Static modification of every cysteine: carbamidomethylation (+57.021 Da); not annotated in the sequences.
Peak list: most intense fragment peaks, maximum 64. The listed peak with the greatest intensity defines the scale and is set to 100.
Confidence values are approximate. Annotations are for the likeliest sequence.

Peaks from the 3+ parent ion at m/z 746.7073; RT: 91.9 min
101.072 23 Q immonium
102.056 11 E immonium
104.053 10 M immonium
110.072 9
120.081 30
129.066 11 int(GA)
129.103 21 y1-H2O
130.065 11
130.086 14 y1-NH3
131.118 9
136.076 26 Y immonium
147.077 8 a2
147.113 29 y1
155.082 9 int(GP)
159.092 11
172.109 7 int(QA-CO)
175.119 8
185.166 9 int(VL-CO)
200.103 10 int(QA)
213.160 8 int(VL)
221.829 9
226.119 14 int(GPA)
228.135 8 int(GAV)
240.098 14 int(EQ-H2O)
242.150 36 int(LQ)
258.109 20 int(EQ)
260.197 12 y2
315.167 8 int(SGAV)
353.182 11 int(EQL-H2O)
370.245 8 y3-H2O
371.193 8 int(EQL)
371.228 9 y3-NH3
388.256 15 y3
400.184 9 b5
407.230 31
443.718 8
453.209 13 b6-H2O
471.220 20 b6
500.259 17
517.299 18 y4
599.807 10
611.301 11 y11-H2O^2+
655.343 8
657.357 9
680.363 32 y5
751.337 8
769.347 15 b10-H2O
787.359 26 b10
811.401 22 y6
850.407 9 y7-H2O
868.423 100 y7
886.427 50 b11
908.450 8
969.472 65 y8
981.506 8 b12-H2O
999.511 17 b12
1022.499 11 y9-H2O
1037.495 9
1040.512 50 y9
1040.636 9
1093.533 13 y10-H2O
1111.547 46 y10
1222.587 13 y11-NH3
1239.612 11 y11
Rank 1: SSGPAATSGAVLQAATGMYEQLK
Reliability: 0.99
Calculated monoisotopic mass: 2237.0998 Da
Error: +0.1 ppm
Source protein: 26S proteasome non-ATPase regulatory subunit 8 (PSMD8, P48556)
Protein's organism: Homo sapiens
Measured neutral mass: 2237.100 Da

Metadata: This one is from Homo sapiens. Method used for fragmentation: HCD.